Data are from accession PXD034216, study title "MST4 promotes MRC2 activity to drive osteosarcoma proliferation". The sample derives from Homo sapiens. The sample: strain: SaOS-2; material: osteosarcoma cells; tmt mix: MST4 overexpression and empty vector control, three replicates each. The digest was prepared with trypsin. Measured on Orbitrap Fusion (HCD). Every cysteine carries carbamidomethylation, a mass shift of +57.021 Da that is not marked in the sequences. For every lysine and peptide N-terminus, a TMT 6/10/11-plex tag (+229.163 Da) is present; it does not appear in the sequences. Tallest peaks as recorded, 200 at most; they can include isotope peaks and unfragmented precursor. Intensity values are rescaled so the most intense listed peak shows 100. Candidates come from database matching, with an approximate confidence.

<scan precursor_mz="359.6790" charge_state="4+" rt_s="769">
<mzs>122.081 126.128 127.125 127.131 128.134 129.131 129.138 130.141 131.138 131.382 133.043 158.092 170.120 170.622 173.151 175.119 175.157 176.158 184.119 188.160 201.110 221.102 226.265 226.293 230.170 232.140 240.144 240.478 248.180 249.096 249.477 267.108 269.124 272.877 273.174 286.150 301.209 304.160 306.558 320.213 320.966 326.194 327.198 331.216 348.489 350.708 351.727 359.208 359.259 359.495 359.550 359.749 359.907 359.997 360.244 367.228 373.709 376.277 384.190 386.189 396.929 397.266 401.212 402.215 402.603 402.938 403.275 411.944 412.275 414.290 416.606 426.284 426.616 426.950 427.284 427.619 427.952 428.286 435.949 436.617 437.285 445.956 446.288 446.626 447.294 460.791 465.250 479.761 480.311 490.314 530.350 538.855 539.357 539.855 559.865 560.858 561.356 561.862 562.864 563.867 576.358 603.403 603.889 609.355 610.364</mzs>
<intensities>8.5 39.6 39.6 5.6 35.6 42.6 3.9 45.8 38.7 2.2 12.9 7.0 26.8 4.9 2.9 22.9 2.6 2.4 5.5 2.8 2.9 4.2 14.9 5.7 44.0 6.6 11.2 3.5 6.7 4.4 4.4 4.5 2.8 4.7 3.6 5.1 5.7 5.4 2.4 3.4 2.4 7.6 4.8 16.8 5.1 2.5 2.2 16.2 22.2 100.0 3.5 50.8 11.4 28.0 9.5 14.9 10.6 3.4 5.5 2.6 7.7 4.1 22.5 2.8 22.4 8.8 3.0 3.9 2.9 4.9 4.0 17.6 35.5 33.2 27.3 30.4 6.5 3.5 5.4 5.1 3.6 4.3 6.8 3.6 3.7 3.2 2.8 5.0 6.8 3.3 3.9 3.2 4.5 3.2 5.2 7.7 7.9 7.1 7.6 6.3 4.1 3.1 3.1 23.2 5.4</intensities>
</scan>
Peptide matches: {"HLEHECPER": "almost certain, 99%"}
Molecular formula: C57[13C]4H95N18[15N]O19S; Backbone bonds with an ion: 7 of 8; Precursor neutral mass: 1434.687 Da
Annotation:
mz,ion
130.141,reporter ion
230.170,whole tag
129.131,reporter ion
127.125,reporter ion
126.128,reporter ion
131.138,reporter ion
128.134,reporter ion
609.355,b3
175.119,y1
401.212,y3
367.228,b1
133.043,immonium C(cam)
373.709,b4^2+
158.092,y1-NH3
480.311,b2
127.131,reporter ion
384.190,y3-NH3
184.119,b1^2+
304.160,y2
610.364,b3 iso1
286.150,y2-H2O
249.477,b4^3+
129.138,reporter ion
201.110,y3^2+
402.215,y3 iso1